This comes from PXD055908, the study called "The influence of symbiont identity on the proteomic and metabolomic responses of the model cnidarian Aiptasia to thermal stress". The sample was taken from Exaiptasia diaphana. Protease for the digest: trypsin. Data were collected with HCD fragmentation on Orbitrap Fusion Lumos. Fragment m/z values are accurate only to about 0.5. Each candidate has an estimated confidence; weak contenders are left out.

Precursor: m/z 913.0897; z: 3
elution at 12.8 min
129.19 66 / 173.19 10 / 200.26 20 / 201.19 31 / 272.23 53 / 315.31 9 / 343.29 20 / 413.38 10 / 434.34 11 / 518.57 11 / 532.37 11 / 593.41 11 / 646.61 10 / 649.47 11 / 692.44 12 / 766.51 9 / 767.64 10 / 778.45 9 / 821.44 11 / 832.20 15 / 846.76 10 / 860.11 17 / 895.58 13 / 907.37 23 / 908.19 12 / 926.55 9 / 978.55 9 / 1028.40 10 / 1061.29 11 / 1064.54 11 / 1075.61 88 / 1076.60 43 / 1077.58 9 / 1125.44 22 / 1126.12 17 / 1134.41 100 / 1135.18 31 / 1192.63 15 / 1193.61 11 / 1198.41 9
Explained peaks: 434.34 [y4] | 649.47 [y6] | 778.45 [y7] | 978.55 [y9] | 1075.61 [y10] | 1028.40 [y18^2] | 1134.41 [y20^2] | 1198.41 [y21^2] | 846.76 [y23^3] | 201.19 [b2] | 272.23 [b3] | 343.29 [b4] | 926.55 [b9] | 532.37 [b10^2] | 646.61 [b12^2] | 832.20 [b15^2] | 129.19 [y1-H2O] | 173.19 [a2] | 315.31 [a4] | 1076.60 [y10 M+1]
Rank 1: AEAAKPDENHVEENKPAEESQSAEK - 99%
PTMs: none; Chemical formula: C112H177N33O47; Monoisotopic mass: 2736.2475 Da; Error: -0.1 ppm; Share of listed intensity explained: 65%; From protein: Failed axon connections protein (A0A913XQ18); Protein positions: 17-41; Organism: Exaiptasia diaphana